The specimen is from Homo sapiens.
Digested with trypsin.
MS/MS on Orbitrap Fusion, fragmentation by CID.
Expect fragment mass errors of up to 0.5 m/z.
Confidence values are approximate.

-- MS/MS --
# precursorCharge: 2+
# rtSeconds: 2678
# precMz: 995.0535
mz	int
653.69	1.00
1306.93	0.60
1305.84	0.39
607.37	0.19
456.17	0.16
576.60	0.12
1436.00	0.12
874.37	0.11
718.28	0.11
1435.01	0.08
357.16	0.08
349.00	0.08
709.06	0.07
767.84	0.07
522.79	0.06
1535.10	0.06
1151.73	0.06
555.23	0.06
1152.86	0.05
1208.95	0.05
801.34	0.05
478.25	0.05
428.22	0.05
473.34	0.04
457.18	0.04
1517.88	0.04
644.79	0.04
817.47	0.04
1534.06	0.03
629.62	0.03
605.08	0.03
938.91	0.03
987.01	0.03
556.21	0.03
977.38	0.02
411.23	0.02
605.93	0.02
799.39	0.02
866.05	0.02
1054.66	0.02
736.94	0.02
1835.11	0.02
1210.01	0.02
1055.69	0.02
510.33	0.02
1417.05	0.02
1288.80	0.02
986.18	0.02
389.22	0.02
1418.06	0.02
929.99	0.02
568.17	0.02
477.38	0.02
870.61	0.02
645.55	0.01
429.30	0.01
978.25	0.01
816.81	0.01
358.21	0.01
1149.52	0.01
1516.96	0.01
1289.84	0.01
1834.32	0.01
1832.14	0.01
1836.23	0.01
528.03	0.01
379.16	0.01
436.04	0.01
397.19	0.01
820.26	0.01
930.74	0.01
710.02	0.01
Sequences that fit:
- [+42.0106]-AENVVEPGPPSAK[+42.0106]RPK[+229.1629] (secure)
Calculated mass: 1988.0894 Da
Error: +1.5 ppm
Matched intensity: 54%
Protein: Histone acetyltransferase p300 (EP300, Q09472)
Location: 2-17
Precursor neutral mass: 1988.092 Da
Order not fixed by the main ion series: A1-E2, P10-S11, A12-K13, P15-K16
Peak assignments: 473.34 (y_2 +PK[+229.1629]), 629.62 (y_3 +R), 870.61 (y_5 +AK[+42.0106]), 1054.66 (y_7 +PS), 1151.73 (y_8 +P), 576.60 (y_8^2+), 605.08 (y_9^2+ +G), 1305.84 (y_10 +P), 653.69 (y_10^2+), 1435.01 (y_11 +E), 718.28 (y_11^2+), 1534.06 (y_12 +V), 874.37 (y_14^2+ +NV), 357.16 (b_3 +[+42.0106]-AEN), 456.17 (b_4 +V), 555.23 (b_5 +V), 709.06 (y_11-H2O^2+), 428.22 (a_4), 457.18 (b_4 iso1), 556.21 (b_5 iso1)